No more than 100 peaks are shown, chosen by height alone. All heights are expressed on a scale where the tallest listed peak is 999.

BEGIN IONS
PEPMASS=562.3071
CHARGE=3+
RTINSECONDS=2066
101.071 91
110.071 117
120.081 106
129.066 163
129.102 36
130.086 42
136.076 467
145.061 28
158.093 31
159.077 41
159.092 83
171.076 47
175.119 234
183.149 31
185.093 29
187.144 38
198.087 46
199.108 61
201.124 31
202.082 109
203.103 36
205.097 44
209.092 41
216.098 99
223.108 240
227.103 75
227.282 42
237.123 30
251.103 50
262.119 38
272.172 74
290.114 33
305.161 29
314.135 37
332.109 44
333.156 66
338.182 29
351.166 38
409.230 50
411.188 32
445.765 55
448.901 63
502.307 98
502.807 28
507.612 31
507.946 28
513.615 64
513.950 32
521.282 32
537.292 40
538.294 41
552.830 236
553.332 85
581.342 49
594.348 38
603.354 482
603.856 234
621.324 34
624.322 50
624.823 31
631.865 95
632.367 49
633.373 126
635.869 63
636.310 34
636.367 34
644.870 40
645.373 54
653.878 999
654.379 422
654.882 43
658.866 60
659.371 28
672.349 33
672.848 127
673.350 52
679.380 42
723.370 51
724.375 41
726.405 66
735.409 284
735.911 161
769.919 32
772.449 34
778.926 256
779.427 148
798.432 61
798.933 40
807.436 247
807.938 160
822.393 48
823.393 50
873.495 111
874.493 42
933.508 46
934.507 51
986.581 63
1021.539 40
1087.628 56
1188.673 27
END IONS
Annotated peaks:
175.119: y1
633.373: y5
445.765: y7^2+
502.307: y8^2+
552.830: y9^2+
603.354: y10^2+
653.878: y11^2+
735.409: y12^2+
778.926: y13^2+
807.436: y14^2+
129.066: b2
216.098: b3
158.093: y1-NH3
305.161: y2-NH3
772.449: y6-NH3
873.495: y7-NH3
986.581: y8-NH3
1087.628: y9-NH3
1188.673: y10-NH3
594.348: y10-H2O^2+
644.870: y11-H2O^2+
726.405: y12-H2O^2+
769.919: y13-H2O^2+
798.432: y14-H2O^2+
198.087: b3-H2O
101.071: a2
145.061: GS internal
185.093: TT-H2O internal
199.108: PT internal
203.103: TT internal
223.108: SY-CO internal
251.103: SY internal
120.081: imm(F)
136.076: imm(Y)
502.807: y8^2+ 13C
553.332: y9^2+ 13C
603.856: y10^2+ 13C
645.373: y11-H2O^2+ 13C
654.379: y11^2+ 13C
654.882: y11^2+ 13C2
735.911: y12^2+ 13C
779.427: y13^2+ 13C
798.933: y14-H2O^2+ 13C
807.938: y14^2+ 13C
874.493: y7-NH3 13C
Assignment: AGSYTTTITRPTLFR
Match probability: 0.99
Molecular formula: C75H121N21O23; Theoretical neutral mass: 1683.8944 Da; Backbone bonds with an ion: 10 of 14; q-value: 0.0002; Specificity: one end was not made by the enzyme

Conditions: Proteins were digested with trypsin. Note that fragmentation was by HCD.